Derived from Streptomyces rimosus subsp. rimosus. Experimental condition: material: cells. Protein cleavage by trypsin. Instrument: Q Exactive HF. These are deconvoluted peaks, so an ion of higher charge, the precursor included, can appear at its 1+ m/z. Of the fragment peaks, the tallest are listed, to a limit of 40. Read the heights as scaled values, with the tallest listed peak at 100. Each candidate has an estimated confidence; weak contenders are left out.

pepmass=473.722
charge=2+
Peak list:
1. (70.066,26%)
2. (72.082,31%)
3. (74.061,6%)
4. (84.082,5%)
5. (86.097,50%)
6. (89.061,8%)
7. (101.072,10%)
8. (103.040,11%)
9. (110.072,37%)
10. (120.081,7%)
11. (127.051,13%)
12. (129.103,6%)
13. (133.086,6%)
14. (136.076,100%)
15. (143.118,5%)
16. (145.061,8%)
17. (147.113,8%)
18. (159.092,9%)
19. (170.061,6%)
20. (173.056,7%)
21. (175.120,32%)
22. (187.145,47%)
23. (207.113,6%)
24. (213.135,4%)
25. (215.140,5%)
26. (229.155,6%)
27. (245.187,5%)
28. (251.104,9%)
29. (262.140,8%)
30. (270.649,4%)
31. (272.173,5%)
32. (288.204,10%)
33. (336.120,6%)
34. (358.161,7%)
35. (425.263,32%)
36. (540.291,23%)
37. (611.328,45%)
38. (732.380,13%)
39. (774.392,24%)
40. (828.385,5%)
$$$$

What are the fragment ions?
136.08 Y immonium, 86.10 L/I immonium, 611.33 y5+, 110.07 H immonium, 425.26 y3+, 175.12 y1+, 774.39 y6+, 540.29 y4+, 288.20 y2+, 145.06 a2+, 173.06 b2+, 336.12 b3+, 270.65 y4++

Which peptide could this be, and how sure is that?
GDYADHLR
Confidence: 99%

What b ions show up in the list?
b2 and b3.

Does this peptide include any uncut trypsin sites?
No missed cleavages.